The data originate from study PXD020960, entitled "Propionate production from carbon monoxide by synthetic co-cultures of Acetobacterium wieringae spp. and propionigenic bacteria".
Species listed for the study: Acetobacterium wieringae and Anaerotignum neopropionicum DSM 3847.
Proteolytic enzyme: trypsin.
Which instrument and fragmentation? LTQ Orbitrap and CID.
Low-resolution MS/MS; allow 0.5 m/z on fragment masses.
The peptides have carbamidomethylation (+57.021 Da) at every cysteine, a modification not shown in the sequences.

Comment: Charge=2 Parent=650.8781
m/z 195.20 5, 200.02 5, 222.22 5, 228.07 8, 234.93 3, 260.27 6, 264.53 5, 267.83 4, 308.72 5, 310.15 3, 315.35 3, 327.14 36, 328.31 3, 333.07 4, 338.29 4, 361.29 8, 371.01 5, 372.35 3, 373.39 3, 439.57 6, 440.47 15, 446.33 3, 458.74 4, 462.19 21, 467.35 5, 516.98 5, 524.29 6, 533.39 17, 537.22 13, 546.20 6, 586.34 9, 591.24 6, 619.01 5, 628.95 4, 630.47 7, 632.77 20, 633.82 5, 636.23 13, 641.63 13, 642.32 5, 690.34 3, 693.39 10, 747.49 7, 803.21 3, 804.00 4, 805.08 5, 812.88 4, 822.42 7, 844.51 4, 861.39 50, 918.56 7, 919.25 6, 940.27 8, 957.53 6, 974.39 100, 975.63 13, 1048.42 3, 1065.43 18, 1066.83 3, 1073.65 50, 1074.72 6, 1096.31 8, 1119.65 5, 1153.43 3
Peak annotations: y2 +IK 260.27, y3 +T 361.29, y4 +T 462.19, y5 +E 591.24, y7 +VG 747.49, y8 +N 861.39, y9 +L 974.39, y10 +V 1073.65, b2 +NL 228.07, b3 +V 327.14, b4 +L 440.47, y9-NH3 957.53, b3-NH3 310.15, b6-NH3 636.23, b7-NH3 693.39, b8-NH3 822.42, a2 200.02, b5-NH3 or y10++ 537.22, p-H2O++ 641.63, y10 isotope 1074.72
Proposed sequence: NLVLNVGETTIK
Reliability: secure
Modified residues: none | Elemental formula: C57H101N15O19 | Monoisotopic mass: 1299.7398 Da | Mass error: +1.4 ppm | Source protein: Acetyl-CoA decarbonylase/synthase complex subunit gamma (FXB42_03305, A0A5D0WUF0) | Protein positions: 225-236 | Species: Acetobacterium wieringae | Observed mass: 1299.742 Da